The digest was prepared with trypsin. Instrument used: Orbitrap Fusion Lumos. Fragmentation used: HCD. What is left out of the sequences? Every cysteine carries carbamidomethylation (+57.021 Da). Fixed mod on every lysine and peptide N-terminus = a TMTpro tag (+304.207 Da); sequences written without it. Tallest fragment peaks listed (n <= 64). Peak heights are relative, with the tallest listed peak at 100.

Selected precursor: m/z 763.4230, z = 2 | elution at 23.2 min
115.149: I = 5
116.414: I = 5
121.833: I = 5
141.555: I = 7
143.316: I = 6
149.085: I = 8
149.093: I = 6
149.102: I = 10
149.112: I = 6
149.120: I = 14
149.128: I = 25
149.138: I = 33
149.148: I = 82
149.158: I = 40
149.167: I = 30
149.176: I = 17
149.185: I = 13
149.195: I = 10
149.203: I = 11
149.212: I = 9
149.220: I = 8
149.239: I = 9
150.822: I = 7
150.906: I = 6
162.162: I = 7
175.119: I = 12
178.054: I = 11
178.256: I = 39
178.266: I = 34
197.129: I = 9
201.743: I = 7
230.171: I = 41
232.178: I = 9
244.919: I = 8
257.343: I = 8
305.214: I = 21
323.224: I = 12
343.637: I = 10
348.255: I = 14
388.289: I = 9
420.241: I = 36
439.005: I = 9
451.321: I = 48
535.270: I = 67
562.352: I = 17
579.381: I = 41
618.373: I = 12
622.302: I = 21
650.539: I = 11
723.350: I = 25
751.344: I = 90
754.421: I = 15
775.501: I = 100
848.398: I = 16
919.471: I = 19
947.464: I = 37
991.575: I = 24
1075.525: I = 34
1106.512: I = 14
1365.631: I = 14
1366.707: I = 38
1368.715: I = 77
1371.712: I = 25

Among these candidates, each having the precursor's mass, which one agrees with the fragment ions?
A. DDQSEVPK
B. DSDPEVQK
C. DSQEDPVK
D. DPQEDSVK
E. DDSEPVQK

E.

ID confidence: confident
Marked peaks: 305.214 = cleaved tag, 420.241 = b1, 451.321 = y1, 535.270 = b2, 562.352 = y2-17, 579.381 = y2, 622.302 = b3, 723.350 = a4, 751.344 = b4, 754.421 = precursor-18(2+), 775.501 = y4, 848.398 = b5, 919.471 = a6, 947.464 = b6, 991.575 = y6, 1075.525 = b7